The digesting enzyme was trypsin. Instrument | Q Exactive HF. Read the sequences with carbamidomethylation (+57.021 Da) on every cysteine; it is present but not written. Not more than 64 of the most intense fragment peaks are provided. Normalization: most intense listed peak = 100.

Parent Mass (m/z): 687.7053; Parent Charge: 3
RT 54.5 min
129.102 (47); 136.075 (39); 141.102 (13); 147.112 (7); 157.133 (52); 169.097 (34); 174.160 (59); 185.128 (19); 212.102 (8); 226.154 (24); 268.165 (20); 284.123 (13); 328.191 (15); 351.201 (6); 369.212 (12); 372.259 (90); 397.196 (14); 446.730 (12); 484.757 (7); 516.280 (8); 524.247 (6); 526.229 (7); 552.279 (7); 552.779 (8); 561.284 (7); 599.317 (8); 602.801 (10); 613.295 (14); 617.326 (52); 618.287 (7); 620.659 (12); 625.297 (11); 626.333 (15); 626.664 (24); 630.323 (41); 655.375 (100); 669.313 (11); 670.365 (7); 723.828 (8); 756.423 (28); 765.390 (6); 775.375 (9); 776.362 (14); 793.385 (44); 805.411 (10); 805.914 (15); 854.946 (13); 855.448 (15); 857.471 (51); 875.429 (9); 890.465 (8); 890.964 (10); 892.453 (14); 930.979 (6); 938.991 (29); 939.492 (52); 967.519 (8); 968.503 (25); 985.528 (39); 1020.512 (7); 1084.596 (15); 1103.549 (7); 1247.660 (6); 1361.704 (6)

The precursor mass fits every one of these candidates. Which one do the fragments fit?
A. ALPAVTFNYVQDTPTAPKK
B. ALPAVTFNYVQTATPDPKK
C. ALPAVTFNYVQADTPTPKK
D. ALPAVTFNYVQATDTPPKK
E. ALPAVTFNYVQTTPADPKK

Selected: E, ALPAVTFNYVQTTPADPKK.

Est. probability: 0.99
What each peak is: 147.11 = y1, 372.26 = y3, 655.38 = y6, 328.19 = y6^2, 756.42 = y7, 857.47 = y8, 985.53 = y9, 1084.60 = y10, 1247.66 = y11, 1361.70 = y12, 805.41 = y14^2, 854.95 = y15^2, 890.47 = y16^2, 938.99 = y17^2, 626.33 = y17^3, 185.13 = b2, 129.10 = y1-H2O, 967.52 = y9-H2O, 968.50 = y9-NH3, 484.76 = y9-NH3^2, 157.13 = a2, 141.10 = PA-CO internal, 169.10 = PA internal, 226.15 = PK internal, 268.17 = PAV internal, 284.12 = PAD internal, 369.21 = PAVT internal, 516.28 = PAVTF internal, 524.25 = FNYV internal, 526.23 = TFNY internal, 630.32 = PAVTFN internal, 136.08 = Imm-Y, 626.66 = y17^3 13C, 805.91 = y14^2 13C, 855.45 = y15^2 13C, 890.96 = y16^2 13C, 939.49 = y17^2 13C